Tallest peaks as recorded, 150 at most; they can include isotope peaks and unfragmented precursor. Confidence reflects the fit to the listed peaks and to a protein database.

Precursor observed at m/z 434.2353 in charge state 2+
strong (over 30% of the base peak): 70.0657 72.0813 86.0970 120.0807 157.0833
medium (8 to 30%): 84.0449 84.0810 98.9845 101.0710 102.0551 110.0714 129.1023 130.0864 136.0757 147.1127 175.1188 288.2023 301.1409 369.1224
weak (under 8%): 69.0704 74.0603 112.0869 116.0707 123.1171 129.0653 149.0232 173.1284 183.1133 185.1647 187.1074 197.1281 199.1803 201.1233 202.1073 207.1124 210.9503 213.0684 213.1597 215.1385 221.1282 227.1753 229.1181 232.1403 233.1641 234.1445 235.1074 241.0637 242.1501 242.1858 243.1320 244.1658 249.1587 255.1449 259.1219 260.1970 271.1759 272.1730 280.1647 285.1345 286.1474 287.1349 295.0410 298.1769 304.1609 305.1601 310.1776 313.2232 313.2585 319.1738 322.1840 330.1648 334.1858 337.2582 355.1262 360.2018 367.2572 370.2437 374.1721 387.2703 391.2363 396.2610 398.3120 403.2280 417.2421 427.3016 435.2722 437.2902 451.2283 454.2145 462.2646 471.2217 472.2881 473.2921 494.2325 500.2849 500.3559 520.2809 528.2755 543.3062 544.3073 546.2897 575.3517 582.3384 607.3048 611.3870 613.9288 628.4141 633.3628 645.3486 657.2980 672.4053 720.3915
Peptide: FSIEMLK
Confidence: moderate, 75%
Measured neutral mass: 866.456 Da
Annotation: 84.0449 immonium E-H2O | 84.0810 immonium K-NH3 | 86.0970 immonium L/I | 102.0551 immonium E | 120.0807 immonium F | 129.1023 y1-H2O | 130.0864 y1-NH3 | 147.1127 y1 | 207.1124 a2 | 235.1074 b2 | 242.1858 y2-H2O | 260.1970 y2 | 330.1648 SIE internal | 374.1721 IEM internal | 391.2363 y3 | 520.2809 y4 | 633.3628 y5 | 720.3915 y6

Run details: The origin of the sample is Schistosoma mansoni. Sample conditions: material: male posterior third (back end); time: adult, 45 days after mouse infection; sex: male. The sample was digested using trypsin.